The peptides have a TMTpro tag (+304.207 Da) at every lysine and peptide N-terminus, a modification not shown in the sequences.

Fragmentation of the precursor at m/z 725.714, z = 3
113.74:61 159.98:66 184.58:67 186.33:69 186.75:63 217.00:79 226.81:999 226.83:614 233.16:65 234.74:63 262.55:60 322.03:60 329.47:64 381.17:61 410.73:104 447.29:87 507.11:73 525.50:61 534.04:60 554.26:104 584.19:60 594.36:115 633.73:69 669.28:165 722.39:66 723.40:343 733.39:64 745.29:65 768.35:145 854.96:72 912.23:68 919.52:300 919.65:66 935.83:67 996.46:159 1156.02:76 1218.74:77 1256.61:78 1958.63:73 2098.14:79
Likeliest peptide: AAFEPVFLEVVDESYR
Posterior probability: 0.99
Modified residues: only the fixed ones
Chemical formula: C95[13C]7H152N20[15N]2O30
Calculated mass: 2174.1220 Da
Matched intensity: 29%
Bond coverage: 8 of 15
Measured neutral mass: 2174.120 Da
Marked peaks: 723.40 is b4 | 919.52 is b6 | 669.28 is y5 | 996.46 is y8 | 768.35 is y6 | 594.36 is b3 | 554.26 is y4 | 447.29 is b2 | 1256.61 is y10

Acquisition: enzyme=trypsin. Source instrument: Orbitrap Fusion Lumos.